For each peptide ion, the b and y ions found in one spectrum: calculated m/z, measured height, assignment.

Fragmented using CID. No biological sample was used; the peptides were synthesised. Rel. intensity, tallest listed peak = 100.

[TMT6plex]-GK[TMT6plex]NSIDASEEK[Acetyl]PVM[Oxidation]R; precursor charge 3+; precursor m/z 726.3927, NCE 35
379.750 3 b3++
409.215 5 y6++
423.266 9 b4++
479.808 14 b5++
518.276 8 y4+
537.321 100 b6++
572.840 10 b7++
616.356 11 b8++
666.827 4 y11++
680.877 22 b9++
688.381 8 y5+
745.399 23 b10++
817.424 7 y6+
830.451 39 b11++
878.978 2 b12++
928.512 8 b13++
946.466 3 y7+
1002.030 4 b14++
1033.498 4 y8+
1073.635 2 b6+
1104.535 21 y9+
1219.562 3 y10+

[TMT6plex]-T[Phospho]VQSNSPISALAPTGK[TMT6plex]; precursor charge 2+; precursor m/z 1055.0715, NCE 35
376.276 12 y1+
411.184 5 b1+
433.297 9 y2+
487.298 1 y8++
510.253 2 b2+
534.345 4 y3+
543.840 5 y9++
631.398 100 y4+
635.882 3 y11++
638.311 11 b3+
692.904 2 y12++
702.435 41 y5+
725.343 2 b4+
736.420 1 y13++
800.449 4 y14++
815.519 21 y6+
839.386 11 b5+
849.983 2 y15++
886.556 13 y7+
926.418 11 b6+
973.588 36 y8+
1023.471 29 b7+
1086.672 3 y9+
1136.555 18 b8+
1183.725 39 y10+
1223.587 2 b9+
1270.757 17 y11+
1294.624 4 b10+
1384.800 11 y12+
1407.708 23 b11+
1471.832 16 y13+
1478.745 38 b12+
1599.890 9 y14+
1676.846 2 b14+
1698.959 10 y15+
1733.867 3 b15+

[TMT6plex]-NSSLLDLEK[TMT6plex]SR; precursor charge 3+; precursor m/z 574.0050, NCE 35
310.208 8 y3++
344.213 2 b1+
374.729 1 y4++
431.245 100 b2+
488.785 2 y6++
518.277 2 b3+
545.327 1 y7++
631.361 6 b4+
645.385 2 y9++
688.901 3 y10++
729.932 3 b9++
744.445 2 b5+
773.448 8 b10++
859.472 32 b6+
861.536 3 y5+
1101.599 1 b8+

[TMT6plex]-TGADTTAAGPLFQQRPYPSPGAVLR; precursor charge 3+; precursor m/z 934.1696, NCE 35
331.218 5 b1+
387.271 1 y3+
388.239 2 b2+
458.309 2 y4+
459.276 7 b3+
515.330 2 y5+
528.795 2 y10++
574.303 40 b4+
612.383 6 y6+
670.875 3 y12++
675.351 4 b5+
734.905 1 y13++
776.399 9 b6+
796.468 9 y8+
847.436 12 b7+
872.963 21 b15++
913.507 7 y16++
918.473 10 b8+
921.489 3 b16++
942.018 3 y17++
959.531 2 y9+
975.494 16 b9+
977.536 9 y18++
1003.021 6 b17++
1013.055 7 y19++
1056.584 36 y10+
1063.579 13 y20++
1095.063 6 b19++
1114.103 100 y21++
1143.589 2 b20++
1171.616 14 y22++
1172.100 6 b21++
1185.631 6 b11+
1207.619 10 b22++
1212.685 2 y11+
1235.646 31 y24++
1257.153 18 b23++
1313.695 24 b24++
1332.700 4 b12+
1460.758 2 b13+
1588.817 1 b14+